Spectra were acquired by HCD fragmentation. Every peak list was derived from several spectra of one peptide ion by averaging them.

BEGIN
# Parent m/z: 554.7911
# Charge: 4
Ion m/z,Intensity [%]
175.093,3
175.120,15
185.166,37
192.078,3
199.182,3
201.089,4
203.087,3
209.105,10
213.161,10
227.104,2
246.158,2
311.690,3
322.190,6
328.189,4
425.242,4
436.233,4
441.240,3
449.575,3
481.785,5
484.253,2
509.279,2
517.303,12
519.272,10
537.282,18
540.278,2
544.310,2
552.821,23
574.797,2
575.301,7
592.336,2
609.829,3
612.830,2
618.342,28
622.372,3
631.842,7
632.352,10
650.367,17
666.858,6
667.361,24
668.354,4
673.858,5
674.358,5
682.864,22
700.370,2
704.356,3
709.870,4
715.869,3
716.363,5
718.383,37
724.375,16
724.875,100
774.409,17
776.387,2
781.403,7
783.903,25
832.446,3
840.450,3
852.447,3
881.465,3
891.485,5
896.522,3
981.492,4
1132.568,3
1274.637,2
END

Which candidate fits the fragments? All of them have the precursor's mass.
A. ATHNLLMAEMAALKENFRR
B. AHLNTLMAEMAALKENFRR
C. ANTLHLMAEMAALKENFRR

B, peptide AHLNTLMAEMAALKENFRR.

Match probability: 99%
Fragment assignments:
175.120 → y1
592.336 → y4
425.242 → y6²⁺
481.785 → y7²⁺
517.303 → y8²⁺
552.821 → y9²⁺
618.342 → y10²⁺
682.864 → y11²⁺
718.383 → y12²⁺
783.903 → y13²⁺
840.450 → y14²⁺
209.105 → b2
322.190 → b3
436.233 → b4
537.282 → b5
650.367 → b6
781.403 → b7
852.447 → b8
981.492 → b9
704.356 → y5-NH3
832.446 → y6-NH3
544.310 → y9-NH3²⁺
609.829 → y10-NH3²⁺
673.858 → y11-H2O²⁺
709.870 → y12-NH3²⁺
519.272 → b5-H2O
632.352 → b6-H2O
509.279 → a5
622.372 → a6
175.093 → MA-CO internal
201.089 → AE internal
203.087 → MA internal
674.358 → y11-H2O²⁺ 13C